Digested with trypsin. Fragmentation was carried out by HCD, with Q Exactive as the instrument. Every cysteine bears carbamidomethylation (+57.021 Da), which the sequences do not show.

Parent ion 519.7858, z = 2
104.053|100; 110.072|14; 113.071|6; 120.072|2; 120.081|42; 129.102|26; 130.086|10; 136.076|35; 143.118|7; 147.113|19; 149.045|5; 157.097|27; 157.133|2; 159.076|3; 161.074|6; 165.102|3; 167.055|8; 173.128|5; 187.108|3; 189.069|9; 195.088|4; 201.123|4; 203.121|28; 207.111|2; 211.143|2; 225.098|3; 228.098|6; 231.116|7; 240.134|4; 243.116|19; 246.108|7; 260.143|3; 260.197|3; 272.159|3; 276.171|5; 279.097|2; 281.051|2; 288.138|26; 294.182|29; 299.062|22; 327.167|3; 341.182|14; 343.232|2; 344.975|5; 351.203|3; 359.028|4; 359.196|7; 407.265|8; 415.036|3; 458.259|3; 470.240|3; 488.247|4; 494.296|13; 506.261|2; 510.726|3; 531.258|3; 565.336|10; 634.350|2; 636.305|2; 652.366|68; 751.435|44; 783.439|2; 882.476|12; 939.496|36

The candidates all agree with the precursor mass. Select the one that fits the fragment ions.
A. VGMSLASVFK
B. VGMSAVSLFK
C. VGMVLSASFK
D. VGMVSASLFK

Answer: D

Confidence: 99%
Identified fragments: 147.113 = y(1)+, 294.182 = y(2)+, 407.265 = y(3)+, 494.296 = y(4)+, 565.336 = y(5)+, 652.366 = y(6)+, 751.435 = y(7)+, 882.476 = y(8)+, 939.496 = y(9)+, 157.097 = b(2)+, 288.138 = b(3)+, 130.086 = y(1)-NH3+, 276.171 = y(2)-H2O+, 634.350 = y(6)-H2O+, 129.102 = a(2)+, 260.143 = a(3)+, 159.076 = int. SA, 161.074 = int. GM-CO, 173.128 = int. SL-CO, 187.108 = int. VS, 189.069 = int. GM, 201.123 = int. SL, 203.121 = int. MV-CO, 228.098 = int. SAS-H2O, 231.116 = int. MV, 246.108 = int. SAS, 272.159 = int. ASL, 104.053 = Imm-M, 120.081 = Imm-F